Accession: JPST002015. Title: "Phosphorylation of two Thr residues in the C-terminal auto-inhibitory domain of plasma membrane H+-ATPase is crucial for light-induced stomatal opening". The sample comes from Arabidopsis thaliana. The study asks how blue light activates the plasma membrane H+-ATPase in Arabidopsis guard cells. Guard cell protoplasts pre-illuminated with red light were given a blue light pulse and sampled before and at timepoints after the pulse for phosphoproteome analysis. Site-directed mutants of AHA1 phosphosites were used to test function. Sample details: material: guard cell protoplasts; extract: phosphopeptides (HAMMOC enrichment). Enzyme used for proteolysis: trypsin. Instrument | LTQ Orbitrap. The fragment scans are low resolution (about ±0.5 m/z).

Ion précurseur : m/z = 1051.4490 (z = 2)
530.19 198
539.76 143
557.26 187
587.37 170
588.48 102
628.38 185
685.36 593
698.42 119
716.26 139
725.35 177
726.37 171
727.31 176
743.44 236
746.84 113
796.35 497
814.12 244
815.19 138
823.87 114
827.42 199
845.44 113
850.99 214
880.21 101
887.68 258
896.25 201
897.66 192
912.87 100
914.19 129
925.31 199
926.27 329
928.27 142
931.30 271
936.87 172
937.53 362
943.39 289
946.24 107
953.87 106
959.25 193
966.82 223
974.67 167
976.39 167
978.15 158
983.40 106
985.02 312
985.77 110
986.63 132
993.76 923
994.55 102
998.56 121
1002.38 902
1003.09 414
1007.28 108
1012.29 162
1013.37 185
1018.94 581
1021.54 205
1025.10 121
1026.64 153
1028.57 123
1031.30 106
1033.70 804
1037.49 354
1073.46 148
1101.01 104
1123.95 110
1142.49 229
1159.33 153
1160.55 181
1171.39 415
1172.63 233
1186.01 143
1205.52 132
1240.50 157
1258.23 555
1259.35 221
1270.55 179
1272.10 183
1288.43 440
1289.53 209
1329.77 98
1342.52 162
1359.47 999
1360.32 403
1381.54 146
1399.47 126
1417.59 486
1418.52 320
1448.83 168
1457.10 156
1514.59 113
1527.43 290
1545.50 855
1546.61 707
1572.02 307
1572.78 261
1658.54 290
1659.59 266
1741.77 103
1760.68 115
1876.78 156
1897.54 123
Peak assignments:
| m/z | ion |
|---|---|
| 628.38 | y5 |
| 685.36 | y6 |
| 814.12 | y7 |
| 943.39 | y8 |
| 1171.39 | y10 |
| 1258.23 | y11 |
| 1359.47 | y12 |
| 1545.50 | y13 |
| 1658.54 | y14 |
| 936.87 | y16++ |
| 993.76 | y17++ |
| 557.26 | b5 |
| 743.44 | b6 |
| 931.30 | b8 |
| 1159.33 | b10 |
| 1288.43 | b11 |
| 1417.59 | b12 |
| 530.19 | y5-H3PO4 |
| 716.26 | y7-H3PO4 |
| 925.31 | y8-H2O |
| 1073.46 | y10-H3PO4 |
| 1160.55 | y11-H3PO4 |
| 725.35 | b6-H2O |
| 827.42 | b7-NH3 |
| 1142.49 | b10-NH3 |
| 1270.55 | b11-H2O |
| 1399.47 | b12-H2O |
| 1514.59 | b14-NH3 |
| 1002.38 | prec-H3PO4++ |
| 815.19 | y7 iso1 |
| 1259.35 | y11 iso1 |
| 1289.53 | b11 iso1 |
| 1360.32 | y12 iso1 |
| 1418.52 | b12 iso1 |
| 1546.61 | y13 iso1 |
| 1659.59 | y14 iso1 |
Proposed sequence: DNLTLWTSDLEEGGEQS[Phospho]K
Reliability: 99%
PTMs: phosphorylation on S17
Backbone bonds with an ion: 11 of 17
Order not fixed by the main ion series: L3-T4, D9-L10, G14-K18